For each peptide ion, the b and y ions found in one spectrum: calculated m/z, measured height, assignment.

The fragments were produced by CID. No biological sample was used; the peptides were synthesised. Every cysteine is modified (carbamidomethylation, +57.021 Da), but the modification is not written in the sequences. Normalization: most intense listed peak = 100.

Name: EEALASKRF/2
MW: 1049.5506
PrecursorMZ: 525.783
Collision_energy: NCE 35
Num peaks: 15
166.0863 9 y1
259.0925 9 b2
304.6794 9 y5^2
322.1874 13 y2
330.1296 17 b3
361.2214 9 y6^2
396.7400 87 y7^2
443.2137 78 b4
450.2823 17 y3
461.2613 22 y8^2
537.3143 61 y4
608.3515 100 y5
721.4355 26 y6
792.4727 26 y7
885.4789 4 b8

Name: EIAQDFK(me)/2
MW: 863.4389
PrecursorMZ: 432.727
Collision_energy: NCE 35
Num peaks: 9
161.1284 5 y1
243.1339 2 b2
276.1448 1 y4^2
308.1969 11 y2
311.6634 14 y5^2
423.2238 100 y3
551.2824 10 y4
557.2566 4 b5
622.3195 12 y5

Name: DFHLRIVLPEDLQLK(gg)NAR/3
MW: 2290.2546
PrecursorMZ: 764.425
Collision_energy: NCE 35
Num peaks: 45
246.1561 4 y2
335.1770 6 b5^2
358.2141 3 y5^2
360.1990 19 y3
391.7190 9 b6^2
400.1616 6 b3
422.2434 3 y6^2
441.2532 18 b7^2
478.7854 10 y7^2
497.7953 38 b8^2
513.2456 3 b4
536.2989 5 y8^2
546.3217 4 b9^2
600.8202 3 y9^2
602.3369 47 y4
610.8430 7 b10^2
649.3466 100 y10^2
668.3564 44 b11^2
669.3467 12 b5
705.8886 29 y11^2
715.4210 53 y5
724.8984 26 b12^2
755.4229 9 y12^2
782.4308 8 b6
788.9277 15 b13^2
843.4796 32 y6
845.4698 12 b14^2
881.4992 34 b7
890.0154 12 y14^2
946.5574 14 y15^2
956.5636 11 y7
966.5387 17 b15^2
994.5833 89 b8
1015.0869 8 y16^2
1023.5602 7 b16^2
1059.0787 9 b17^2
1071.5906 9 y8
1088.6211 1 y17^2
1200.6332 4 y9
1220.6786 6 b10
1297.6859 21 y10
1335.7056 8 b11
1410.7699 4 y11
1448.7897 5 b12
1576.8481 1 b13

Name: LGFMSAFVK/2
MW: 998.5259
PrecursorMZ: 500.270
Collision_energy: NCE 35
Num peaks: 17
147.1128 3 y1
171.1128 17 b2
246.1812 6 y2
318.1812 34 b3
393.2496 11 y3
415.2175 92 y7^2
443.7282 2 y8^2
449.2217 16 b4
464.2867 20 y4
536.2537 4 b5
551.3188 99 y5
607.2908 5 b6
682.3593 100 y6
754.3593 5 b7
829.4277 84 y7
853.4277 15 b8
886.4492 60 y8

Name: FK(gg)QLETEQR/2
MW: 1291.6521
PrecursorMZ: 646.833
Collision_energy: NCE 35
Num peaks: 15
303.1775 22 y2
390.2136 32 b2
432.2201 13 y3
518.2722 27 b3
533.2678 47 y4
559.7775 1 b8^2
573.2991 17 y8^2
631.3562 17 b4
662.3104 37 y5
760.3988 20 b5
775.3945 49 y6
861.4465 6 b6
903.4531 100 y7
990.4891 10 b7
1118.5476 5 b8

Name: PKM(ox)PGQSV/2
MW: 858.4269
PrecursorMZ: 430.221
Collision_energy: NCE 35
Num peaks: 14
205.1183 49 y2
226.1550 57 b2
328.1653 17 b6^2
333.1768 6 y3
371.6812 83 b7^2
373.1904 69 b3
390.1983 6 y4
470.2432 6 b4
487.2511 100 y5
527.2646 9 b5
634.2865 43 y6
655.3232 57 b6
742.3552 6 b7
762.3815 31 y7

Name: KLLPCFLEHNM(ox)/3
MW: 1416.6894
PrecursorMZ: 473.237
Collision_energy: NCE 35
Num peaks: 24
166.0532 6 y1
226.6652 3 b4^2
242.1863 6 b2
280.0962 11 y2
306.6805 40 b5^2
330.1445 49 y5^2
355.2704 57 b3
380.2147 34 b6^2
403.6787 26 y6^2
417.1551 14 y3
436.7568 77 b7^2
452.3231 26 b4
483.6940 3 y7^2
501.2781 17 b8^2
532.2204 57 y8^2
546.1977 100 y4
569.8075 11 b9^2
588.7625 11 y9^2
612.3538 46 b5
626.8290 66 b10^2
645.3045 6 y10^2
659.2817 66 y5
759.4222 51 b6
806.3502 29 y6

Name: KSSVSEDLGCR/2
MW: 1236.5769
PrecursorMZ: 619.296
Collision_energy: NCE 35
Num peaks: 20
216.1343 5 b2
303.1663 2 b3
335.1496 2 y2
367.1718 2 b7^2
375.1660 3 y6^2
392.1711 14 y3
402.2347 5 b4
489.2667 3 b5
505.2551 100 y4
511.7322 1 y9^2
555.2482 3 y10^2
733.3363 63 b7
749.3246 18 y6
836.3567 72 y7
846.4203 6 b8
903.4418 2 b9
935.4251 17 y8
1022.4572 44 y9
1063.4724 4 b10
1109.4891 80 y10

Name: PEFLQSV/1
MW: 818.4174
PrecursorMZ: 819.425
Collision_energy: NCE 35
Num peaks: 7
333.1768 6 y3
374.1711 45 b3
446.2609 4 y4
487.2551 39 b4
593.3293 12 y5
615.3137 100 b5
702.3457 61 b6